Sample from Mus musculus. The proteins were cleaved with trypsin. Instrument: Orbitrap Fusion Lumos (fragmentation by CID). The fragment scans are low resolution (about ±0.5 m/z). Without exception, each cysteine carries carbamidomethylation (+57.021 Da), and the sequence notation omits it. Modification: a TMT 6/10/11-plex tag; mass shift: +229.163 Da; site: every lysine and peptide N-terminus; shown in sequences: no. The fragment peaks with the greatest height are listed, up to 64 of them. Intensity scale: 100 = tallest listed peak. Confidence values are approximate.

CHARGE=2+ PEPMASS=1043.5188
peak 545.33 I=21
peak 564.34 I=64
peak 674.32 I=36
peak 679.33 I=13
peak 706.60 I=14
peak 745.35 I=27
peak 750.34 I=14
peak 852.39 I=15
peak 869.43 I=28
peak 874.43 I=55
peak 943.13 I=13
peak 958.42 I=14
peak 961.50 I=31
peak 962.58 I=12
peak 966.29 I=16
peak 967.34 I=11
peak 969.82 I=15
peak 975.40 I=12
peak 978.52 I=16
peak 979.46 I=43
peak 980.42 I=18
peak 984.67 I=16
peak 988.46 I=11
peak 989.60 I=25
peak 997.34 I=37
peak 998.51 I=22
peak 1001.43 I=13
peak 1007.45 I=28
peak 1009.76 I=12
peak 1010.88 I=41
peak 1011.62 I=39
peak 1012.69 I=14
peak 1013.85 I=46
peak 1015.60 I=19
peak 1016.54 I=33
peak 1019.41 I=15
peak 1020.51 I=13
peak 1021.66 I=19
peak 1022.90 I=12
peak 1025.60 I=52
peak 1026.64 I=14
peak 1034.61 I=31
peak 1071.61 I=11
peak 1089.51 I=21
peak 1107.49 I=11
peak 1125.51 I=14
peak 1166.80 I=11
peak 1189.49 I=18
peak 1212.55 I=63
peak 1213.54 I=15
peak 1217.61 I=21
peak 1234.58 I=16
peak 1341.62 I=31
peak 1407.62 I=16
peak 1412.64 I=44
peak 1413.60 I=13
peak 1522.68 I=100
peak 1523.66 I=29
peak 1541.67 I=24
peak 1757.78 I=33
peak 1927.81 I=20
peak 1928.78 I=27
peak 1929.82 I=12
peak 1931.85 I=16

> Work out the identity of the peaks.
y3 +TSK 564.34 | y4 +D 679.33 | y5 +W[Trp->Kynurenin] 869.43 | y6 +Q 997.34 | y7 +Q 1125.51 | y8 +S 1212.55 | y9 +E 1341.62 | y10 +A 1412.64 | y11 +E 1541.67 | y13 +SE 1757.78 | b3 +VSE 545.33 | b4 +E 674.32 | b5 +A 745.35 | b6 +E 874.43 | b7 +S 961.50 | b8 +Q 1089.51 | b9 +Q 1217.61 | b10 +W[Trp->Kynurenin] 1407.62 | b11 +D 1522.68 | y5-17 852.39 | y6-18 979.46 | y7-18 1107.49 | precursor-18^2 1034.61 | b7 13C 962.58 | y6 13C 998.51 | y8 13C 1213.54 | y10 13C 1413.60

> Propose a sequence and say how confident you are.
VSEEAESQQW[Trp->Kynurenin]DTSK
Confidence in the match: very likely, 90%
Could also be: none found

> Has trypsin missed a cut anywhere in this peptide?
None.

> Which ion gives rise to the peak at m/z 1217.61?
m/z 1217.61 is assigned as b9, that is, the first 9 residues (VSEEAESQQ), charge 1+.